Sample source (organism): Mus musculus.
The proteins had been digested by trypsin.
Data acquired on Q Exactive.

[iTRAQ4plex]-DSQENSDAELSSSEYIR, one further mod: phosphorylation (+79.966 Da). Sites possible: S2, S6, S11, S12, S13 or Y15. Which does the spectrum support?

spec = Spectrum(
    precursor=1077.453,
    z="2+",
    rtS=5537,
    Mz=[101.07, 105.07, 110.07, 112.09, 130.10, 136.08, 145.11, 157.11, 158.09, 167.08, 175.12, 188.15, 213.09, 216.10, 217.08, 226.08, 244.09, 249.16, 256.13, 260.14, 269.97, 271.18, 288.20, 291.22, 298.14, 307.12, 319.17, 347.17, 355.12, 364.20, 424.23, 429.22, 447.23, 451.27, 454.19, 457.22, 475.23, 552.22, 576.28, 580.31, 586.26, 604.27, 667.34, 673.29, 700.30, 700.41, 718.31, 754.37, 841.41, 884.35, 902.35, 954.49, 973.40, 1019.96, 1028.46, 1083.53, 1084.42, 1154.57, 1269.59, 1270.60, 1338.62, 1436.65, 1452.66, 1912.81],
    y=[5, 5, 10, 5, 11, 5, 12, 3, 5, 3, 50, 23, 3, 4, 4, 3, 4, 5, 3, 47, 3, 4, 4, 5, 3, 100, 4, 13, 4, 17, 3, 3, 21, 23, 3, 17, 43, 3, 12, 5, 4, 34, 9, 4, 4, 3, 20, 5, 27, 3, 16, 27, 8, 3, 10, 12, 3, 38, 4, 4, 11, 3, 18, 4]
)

Modification site S6, peptide [iTRAQ4plex]-DSQENS[Phospho]DAELSSSEYIR. Placement on S6 fits b3 at 475.23, b4 at 604.27 and b5 at 718.31; placement on S2 does not. The observation of y7 at 841.41, y8 at 954.49 and y10 at 1154.57 is consistent with S6 and inconsistent with S11. A fit to y7 at 841.41, y8 at 954.49 and y10 at 1154.57 is obtained with S6 and not with S12.

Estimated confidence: 0.99
Peak identities: immonium Q (101.07), immonium R-NH3 (112.09), immonium Y (136.08), tag ion (145.11), y1-H2O (157.11), y1-NH3 (158.09), y1 (175.12), internal SQ (216.10), internal SE (217.08), internal EN-H2O (226.08), internal EN (244.09), b1 (260.14), y2-NH3 (271.18), y2 (288.20), a2 (319.17), b2 (347.17), a3 (447.23), y3 (451.27), b3-H2O (457.22), b3 (475.23), a4 (576.28), y4 (580.31), b4-H2O (586.26), b4 (604.27), y5 (667.34), b5-H2O (700.30), b5 (718.31), y6 (754.37), y7 (841.41), b7-H3PO4 (902.35), y8 (954.49), b8-H3PO4 (973.40), precursor-H3PO4^2 (1028.46), y9 (1083.53), y10 (1154.57), y11 (1269.59), y11+i (1270.60), y12-H3PO4 (1338.62), y13-H3PO4 (1452.66)